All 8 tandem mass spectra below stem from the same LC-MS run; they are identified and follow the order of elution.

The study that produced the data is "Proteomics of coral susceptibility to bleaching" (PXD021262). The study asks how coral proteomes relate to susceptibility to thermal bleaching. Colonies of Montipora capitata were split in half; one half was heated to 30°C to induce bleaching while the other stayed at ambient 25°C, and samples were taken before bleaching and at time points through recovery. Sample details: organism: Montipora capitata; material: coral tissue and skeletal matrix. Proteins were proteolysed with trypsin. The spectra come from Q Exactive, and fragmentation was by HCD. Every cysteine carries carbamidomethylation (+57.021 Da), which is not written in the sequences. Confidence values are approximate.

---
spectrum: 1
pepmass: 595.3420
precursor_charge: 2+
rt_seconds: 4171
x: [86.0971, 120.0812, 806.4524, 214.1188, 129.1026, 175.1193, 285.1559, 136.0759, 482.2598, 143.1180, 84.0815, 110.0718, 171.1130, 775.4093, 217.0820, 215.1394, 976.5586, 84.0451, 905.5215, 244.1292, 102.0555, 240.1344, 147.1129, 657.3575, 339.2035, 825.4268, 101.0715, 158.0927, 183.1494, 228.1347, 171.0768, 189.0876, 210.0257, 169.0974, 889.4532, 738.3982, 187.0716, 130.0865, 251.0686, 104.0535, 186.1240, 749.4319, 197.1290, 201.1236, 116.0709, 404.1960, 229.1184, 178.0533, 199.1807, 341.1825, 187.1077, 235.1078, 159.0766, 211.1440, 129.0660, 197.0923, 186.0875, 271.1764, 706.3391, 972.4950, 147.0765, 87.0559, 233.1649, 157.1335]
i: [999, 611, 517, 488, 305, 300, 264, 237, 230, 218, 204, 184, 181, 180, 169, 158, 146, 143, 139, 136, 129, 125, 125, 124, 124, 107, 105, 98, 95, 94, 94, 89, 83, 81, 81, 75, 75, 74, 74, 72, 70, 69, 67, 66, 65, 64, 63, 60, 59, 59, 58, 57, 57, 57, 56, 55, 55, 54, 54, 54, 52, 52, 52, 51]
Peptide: VNAVGTFNVIR
Reliability: high, 99%
Precursor mass error: +6.7 ppm
Labelled peaks:
86.0971 imm(L/I)
87.0559 imm(N)
120.0812 imm(F)
143.1180 AV-CO internal
158.0927 y1-NH3
159.0766 GT internal
171.1130 AV internal
175.1193 y1
186.0875 NA internal
186.1240 a2
197.0923 b2-NH3
214.1188 b2
228.1347 AVG internal
271.1764 y2-NH3
285.1559 b3
749.4319 y6
806.4524 y7
905.5215 y8
976.5586 y9

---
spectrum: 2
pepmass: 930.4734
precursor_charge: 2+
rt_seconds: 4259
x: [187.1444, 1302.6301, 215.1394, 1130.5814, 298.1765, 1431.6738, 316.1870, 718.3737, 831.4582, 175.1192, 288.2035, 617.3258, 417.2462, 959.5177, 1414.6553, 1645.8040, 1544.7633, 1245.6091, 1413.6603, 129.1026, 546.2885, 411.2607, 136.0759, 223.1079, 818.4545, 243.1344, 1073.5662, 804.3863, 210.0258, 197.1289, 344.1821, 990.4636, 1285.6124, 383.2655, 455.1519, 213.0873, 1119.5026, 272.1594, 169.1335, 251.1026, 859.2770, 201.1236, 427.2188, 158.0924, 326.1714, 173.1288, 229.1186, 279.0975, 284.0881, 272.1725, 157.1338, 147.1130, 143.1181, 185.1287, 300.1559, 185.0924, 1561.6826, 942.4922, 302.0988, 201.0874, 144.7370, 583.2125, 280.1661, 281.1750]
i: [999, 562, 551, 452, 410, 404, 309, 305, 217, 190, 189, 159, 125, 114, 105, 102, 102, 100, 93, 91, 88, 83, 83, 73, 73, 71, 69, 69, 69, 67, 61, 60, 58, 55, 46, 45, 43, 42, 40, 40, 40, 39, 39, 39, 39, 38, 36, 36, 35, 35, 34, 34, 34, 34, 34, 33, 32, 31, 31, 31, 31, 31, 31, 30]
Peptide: TITIEGDGNQLTAEELR
Reliability: high, 99%
Precursor mass error: +2.7 ppm
Labelled peaks:
158.0924 y1-NH3
175.1192 y1
187.1444 a2
197.1289 b2-H2O
201.0874 AE internal
215.1394 b2
243.1344 IE internal
284.0881 EGD-H2O internal
288.2035 y2
298.1765 b3-H2O
300.1559 IEG internal
302.0988 EGD internal
316.1870 b3
326.1714 TIE-H2O internal
344.1821 TIE internal
411.2607 b4-H2O
417.2462 y3
546.2885 y4
617.3258 y5
718.3737 y6
831.4582 y7
942.4922 y8-NH3
959.5177 y8
1073.5662 y9
1130.5814 y10
1245.6091 y11
1285.6124 y12-NH3
1302.6301 y12
1413.6603 y13-H2O
1414.6553 y13-NH3
1431.6738 y13
1544.7633 y14
1645.8040 y15

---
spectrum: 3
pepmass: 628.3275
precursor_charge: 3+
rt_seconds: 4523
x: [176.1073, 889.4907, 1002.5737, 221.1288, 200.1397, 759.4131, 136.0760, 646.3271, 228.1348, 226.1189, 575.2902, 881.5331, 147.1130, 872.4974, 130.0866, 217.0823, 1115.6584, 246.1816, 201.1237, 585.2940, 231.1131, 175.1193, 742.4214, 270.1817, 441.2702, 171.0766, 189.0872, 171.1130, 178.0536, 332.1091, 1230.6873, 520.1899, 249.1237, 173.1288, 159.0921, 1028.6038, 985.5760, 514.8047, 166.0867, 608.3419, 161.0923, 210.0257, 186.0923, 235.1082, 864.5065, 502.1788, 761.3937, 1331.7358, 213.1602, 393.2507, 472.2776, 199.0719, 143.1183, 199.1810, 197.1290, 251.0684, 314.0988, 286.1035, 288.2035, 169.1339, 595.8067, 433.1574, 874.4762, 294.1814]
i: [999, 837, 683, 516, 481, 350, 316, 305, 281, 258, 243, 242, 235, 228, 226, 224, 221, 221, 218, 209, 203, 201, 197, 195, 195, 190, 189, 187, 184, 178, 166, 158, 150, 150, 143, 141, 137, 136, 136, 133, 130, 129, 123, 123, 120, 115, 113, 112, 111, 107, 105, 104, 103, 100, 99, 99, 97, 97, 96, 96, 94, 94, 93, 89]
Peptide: FTSTDTDIIFNRPEVK
Reliability: high, 99%
Precursor mass error: +7.1 ppm
Labelled peaks:
130.0866 y1-NH3
147.1130 y1
221.1288 a2
231.1131 b2-H2O
246.1816 y2
249.1237 b2
314.0988 DTD-H2O internal
332.1091 DTD internal
433.1574 TDTD internal
472.2776 y4
742.4214 y6
889.4907 y7
1002.5737 y8
1115.6584 y9
1230.6873 y10
1331.7358 y11

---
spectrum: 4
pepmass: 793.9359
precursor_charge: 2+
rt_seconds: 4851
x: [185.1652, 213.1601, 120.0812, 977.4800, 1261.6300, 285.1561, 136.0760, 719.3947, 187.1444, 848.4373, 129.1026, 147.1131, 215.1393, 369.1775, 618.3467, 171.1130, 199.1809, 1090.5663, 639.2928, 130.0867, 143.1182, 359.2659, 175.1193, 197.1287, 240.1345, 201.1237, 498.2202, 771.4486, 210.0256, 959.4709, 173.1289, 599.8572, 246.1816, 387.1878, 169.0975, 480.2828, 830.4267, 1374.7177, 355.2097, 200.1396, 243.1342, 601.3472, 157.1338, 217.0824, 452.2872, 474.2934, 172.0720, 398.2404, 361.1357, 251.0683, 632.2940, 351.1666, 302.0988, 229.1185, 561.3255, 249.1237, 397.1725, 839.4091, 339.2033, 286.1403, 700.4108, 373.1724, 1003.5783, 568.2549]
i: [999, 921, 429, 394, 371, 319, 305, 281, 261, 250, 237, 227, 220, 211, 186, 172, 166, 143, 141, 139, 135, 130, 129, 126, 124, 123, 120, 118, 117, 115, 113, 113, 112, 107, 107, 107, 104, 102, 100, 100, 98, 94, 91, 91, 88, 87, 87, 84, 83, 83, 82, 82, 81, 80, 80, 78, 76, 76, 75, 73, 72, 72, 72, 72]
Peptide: VLIGNLEETGSDLVK
Reliability: high, 99%
Precursor mass error: +0.6 ppm
Labelled peaks:
129.1026 y1-H2O
130.0867 y1-NH3
143.1182 IG-CO internal
147.1131 y1
171.1130 IG internal
172.0720 GN internal
185.1652 a2
201.1237 DL-CO internal
213.1601 b2
215.1393 LE-CO internal
229.1185 DL internal
243.1342 LE internal
246.1816 y2
285.1561 IGN internal
359.2659 y3
361.1357 TGSD internal
373.1724 GSDL internal
398.2404 LIGN internal
474.2934 y4
480.2828 b5-NH3
561.3255 y5
618.3467 y6
719.3947 y7
830.4267 y8-H2O
848.4373 y8
959.4709 y9-H2O
977.4800 y9
1090.5663 y10
1261.6300 y12
1374.7177 y13

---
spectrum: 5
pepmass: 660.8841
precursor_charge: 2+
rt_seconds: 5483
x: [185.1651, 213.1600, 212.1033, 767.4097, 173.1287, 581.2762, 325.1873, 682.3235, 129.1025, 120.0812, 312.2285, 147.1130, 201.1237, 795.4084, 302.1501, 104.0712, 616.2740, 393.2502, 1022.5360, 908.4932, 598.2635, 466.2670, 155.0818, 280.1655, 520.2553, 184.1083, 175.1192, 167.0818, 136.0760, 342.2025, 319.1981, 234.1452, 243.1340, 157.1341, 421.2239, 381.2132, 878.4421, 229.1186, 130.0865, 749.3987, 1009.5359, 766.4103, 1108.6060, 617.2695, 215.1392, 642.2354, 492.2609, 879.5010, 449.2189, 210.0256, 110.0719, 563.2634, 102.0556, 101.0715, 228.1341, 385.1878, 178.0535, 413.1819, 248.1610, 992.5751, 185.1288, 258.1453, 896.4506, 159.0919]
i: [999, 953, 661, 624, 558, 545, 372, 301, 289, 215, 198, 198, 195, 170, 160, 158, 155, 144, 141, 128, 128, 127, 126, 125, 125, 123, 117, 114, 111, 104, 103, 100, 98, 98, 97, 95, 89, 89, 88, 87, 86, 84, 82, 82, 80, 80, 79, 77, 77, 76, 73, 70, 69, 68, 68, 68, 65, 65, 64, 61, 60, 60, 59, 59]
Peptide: VIVLEPGFFATK
Reliability: high, 99%
Precursor mass error: +3.6 ppm
Labelled peaks:
102.0556 imm(E)
120.0812 imm(F)
129.1025 y1-H2O
130.0865 y1-NH3
147.1130 y1
185.1651 a2
213.1600 b2
248.1610 y2
302.1501 PGF internal
312.2285 b3
319.1981 y3
342.2025 VLE internal
449.2189 PGFF internal
466.2670 y4
520.2553 PGFFA internal
749.3987 y7-H2O
767.4097 y7
878.4421 y8-H2O
896.4506 y8
1009.5359 y9
1108.6060 y10

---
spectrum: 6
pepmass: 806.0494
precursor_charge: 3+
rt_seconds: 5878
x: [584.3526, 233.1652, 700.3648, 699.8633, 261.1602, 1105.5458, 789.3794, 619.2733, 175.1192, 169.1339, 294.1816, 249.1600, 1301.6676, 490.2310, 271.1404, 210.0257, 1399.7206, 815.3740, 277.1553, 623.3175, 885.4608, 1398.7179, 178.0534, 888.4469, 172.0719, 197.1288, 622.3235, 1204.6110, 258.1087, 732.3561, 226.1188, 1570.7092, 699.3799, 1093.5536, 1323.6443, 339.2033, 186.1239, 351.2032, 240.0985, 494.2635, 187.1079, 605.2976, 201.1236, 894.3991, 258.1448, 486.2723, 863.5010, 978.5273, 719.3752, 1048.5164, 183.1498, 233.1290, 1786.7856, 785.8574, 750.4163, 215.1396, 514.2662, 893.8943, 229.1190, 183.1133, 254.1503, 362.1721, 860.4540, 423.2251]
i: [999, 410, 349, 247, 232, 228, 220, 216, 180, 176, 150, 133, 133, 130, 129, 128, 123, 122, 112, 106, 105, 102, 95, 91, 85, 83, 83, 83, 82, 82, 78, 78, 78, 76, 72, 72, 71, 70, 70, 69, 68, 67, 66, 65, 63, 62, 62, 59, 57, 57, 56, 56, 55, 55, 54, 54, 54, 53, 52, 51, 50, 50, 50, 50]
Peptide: LFVGNVSESCTEDDLKQAFEK
Reliability: high, 99%
Precursor mass error: -0.0 ppm
Labelled peaks:
233.1652 a2
258.1448 y2-H2O
261.1602 b2
271.1404 VGN internal
423.2251 y3
494.2635 y4
514.2662 b5-NH3
605.2976 y5-NH3
622.3235 y5
699.3799 b7-H2O
700.3648 b7-NH3
750.4163 y6
785.8574 y13++
863.5010 y7
893.8943 y15++
894.3991 y15++ 13C
978.5273 y8
1093.5536 y9
1323.6443 y11
1570.7092 y13
1786.7856 y15

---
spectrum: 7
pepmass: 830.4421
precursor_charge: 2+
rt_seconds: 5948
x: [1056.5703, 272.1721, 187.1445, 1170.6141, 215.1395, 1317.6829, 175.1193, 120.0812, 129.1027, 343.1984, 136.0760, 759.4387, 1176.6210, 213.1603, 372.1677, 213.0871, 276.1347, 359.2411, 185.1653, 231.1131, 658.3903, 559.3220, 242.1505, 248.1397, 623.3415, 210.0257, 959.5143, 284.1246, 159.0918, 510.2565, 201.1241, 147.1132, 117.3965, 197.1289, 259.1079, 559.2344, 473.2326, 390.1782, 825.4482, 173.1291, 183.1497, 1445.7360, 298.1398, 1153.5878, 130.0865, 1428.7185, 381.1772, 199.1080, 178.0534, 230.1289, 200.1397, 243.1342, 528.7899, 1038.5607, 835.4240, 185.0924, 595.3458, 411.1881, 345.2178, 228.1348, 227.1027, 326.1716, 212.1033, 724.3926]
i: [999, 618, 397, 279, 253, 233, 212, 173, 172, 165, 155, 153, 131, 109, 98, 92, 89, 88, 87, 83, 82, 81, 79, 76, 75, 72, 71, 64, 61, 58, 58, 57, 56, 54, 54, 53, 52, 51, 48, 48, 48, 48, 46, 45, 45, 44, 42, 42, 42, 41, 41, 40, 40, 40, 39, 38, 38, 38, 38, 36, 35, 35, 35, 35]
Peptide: TIQFNPEATVAEALR
Reliability: high, 99%
Precursor mass error: +4.1 ppm
Labelled peaks:
120.0812 imm(F)
173.1291 TV-CO internal
175.1193 y1
187.1445 a2
197.1289 b2-H2O
199.1080 PE-CO internal
201.1241 TV internal
212.1033 NP internal
215.1395 b2
227.1027 PE internal
242.1505 IQ internal
248.1397 QF-CO internal
276.1347 QF internal
298.1398 PEA internal
326.1716 b3-NH3
343.1984 b3
359.2411 y3
390.1782 QFN internal
528.7899 y10++
559.3220 y5
658.3903 y6
759.4387 y7
959.5143 y9
1038.5607 y10-H2O
1056.5703 y10
1153.5878 y11-NH3
1170.6141 y11
1317.6829 y12
1428.7185 y13-NH3
1445.7360 y13

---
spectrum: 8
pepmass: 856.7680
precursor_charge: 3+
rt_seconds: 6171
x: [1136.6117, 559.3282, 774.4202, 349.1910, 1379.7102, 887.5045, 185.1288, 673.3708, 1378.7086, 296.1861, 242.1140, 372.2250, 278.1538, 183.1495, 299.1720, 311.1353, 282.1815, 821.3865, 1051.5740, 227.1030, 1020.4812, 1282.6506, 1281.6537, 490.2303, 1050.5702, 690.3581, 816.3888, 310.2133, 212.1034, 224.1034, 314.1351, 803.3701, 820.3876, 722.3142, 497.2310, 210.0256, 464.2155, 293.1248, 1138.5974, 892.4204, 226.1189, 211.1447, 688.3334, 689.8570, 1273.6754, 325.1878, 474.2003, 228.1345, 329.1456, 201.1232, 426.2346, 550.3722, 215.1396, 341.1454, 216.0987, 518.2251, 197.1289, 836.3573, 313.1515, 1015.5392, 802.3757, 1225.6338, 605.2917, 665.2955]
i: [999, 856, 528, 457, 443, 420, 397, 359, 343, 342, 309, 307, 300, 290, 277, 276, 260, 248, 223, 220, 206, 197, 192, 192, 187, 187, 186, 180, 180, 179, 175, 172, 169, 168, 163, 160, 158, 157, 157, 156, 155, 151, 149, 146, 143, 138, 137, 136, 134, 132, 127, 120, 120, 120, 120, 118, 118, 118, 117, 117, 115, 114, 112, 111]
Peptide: AINPESGFFGVAPGSSYLTNPIAMK
Reliability: high, 99%
Precursor mass error: +3.6 ppm
Labelled peaks:
185.1288 b2
224.1034 PGS-H2O internal
226.1189 APG internal
228.1345 GVA internal
242.1140 PGS internal
278.1538 y2
282.1815 PIA internal
299.1720 b3
313.1515 TNP internal
314.1351 PES internal
325.1878 INP internal
329.1456 PGSS internal
341.1454 NPE internal
349.1910 y3
426.2346 LTNP internal
518.2251 PESGF internal
559.3282 y5
605.2917 PGSSYL internal
665.2955 PESGFF internal
673.3708 y6
689.8570 y13++
690.3581 y13++ 13C
774.4202 y7
816.3888 b8
887.5045 y8
1020.4812 b10
1050.5702 y9
1051.5740 y9 13C
1281.6537 y12
1282.6506 y12 13C
1378.7086 y13
1379.7102 y13 13C